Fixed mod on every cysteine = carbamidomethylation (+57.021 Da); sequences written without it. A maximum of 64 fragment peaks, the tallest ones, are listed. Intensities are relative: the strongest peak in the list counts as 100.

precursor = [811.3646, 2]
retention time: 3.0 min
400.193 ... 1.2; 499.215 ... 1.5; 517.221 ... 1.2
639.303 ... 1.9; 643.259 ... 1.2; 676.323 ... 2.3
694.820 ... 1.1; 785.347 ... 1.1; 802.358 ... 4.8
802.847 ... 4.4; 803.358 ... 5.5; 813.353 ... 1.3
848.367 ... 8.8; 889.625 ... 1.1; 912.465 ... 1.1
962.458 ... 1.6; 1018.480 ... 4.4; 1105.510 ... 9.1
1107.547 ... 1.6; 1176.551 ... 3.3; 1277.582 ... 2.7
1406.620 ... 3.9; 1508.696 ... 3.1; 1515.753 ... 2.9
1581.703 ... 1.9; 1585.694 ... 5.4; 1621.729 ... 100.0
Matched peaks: 676.323 is y5; 848.367 is y7; 1018.480 is y9; 1105.510 is y10; 1176.551 is y11; 1277.582 is y12; 639.303 is y12++; 1406.620 is y13; 517.221 is b5; 694.820 is y13-H2O++; 499.215 is b5-H2O; 643.259 is b7-H2O; 813.353 is b9-H2O; 802.358 is precursor-H2O++; 802.847 is precursor-NH3++; 1621.729 is precursor
Assignment: NTETASGIGDEDREK
How sure: firm
PTMs: none
Elemental formula: C63H104N20O30
Intensity explained: 85%
Bonds covered: 7 of 14
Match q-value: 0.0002
Protein: Tubby-related protein 2 (Tulp2, P46686)
Position in protein: 244-258
Species: Mus musculus
Precursor neutral mass: 1620.715 Da
Stretches of unproven order: N1-T2, G7-I8, G9-D10, E11-K15

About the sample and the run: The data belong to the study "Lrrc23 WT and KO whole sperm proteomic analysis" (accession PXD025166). Sample: Mus musculus. The protein sample was treated with trypsin for digestion. Source instrument: timsTOF Pro.